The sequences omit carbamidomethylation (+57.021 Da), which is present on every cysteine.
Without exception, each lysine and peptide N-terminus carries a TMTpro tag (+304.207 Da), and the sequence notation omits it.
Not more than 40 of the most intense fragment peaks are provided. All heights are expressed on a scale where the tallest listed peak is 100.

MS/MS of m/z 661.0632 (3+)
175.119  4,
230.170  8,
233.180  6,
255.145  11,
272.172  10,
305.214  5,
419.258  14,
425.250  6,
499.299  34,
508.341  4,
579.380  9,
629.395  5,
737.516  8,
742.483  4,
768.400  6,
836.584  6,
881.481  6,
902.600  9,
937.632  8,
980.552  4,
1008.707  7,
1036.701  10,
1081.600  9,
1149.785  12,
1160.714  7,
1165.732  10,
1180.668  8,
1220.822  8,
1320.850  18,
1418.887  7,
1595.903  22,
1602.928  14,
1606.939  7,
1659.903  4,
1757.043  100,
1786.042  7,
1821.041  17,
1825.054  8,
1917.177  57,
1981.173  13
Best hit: KVTVLAM[Oxidation]DQVPR 99%
Chemical formula: C75[13C]14H155N19[15N]4O24S | Calculated monoisotopic mass: 1980.1687 Da | Mass error: -0.5 ppm | Explained intensity: 35% | Bonds covered: 9 of 11 | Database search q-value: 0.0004 | Species: Python bivittatus | Precursor neutral mass: 1980.168 Da | Residues the ladder does not order: M7-D8, Q9-V10
Fragment matches:
- 175.119: y1
- 272.172: y2
- 499.299: y4
- 737.516: b1
- 836.584: b2
- 937.632: b3
- 1036.701: b4
- 1149.785: b5
- 1220.822: b6
- 255.145: y2-NH3
- 768.400: y7-CH4SO
- 881.481: y8-CH4SO
- 980.552: y9-CH4SO
- 1081.600: y10-CH4SO
- 1180.668: y11-CH4SO
- 1418.887: b8-CH4SO
- 1008.707: a4
- 1981.173: parent
- 305.214: tag ion

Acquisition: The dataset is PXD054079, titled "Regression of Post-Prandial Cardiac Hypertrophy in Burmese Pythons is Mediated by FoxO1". The material is from Python bivittatus. Sample conditions: material: heart ventricle tissue; mixed: pooled feeding timepoints (TMT multiplex). Digestion of the proteins employed trypsin. These spectra were measured on Q Exactive HF-X. Fragments with a clear isotope pattern were recalculated as singly charged ions.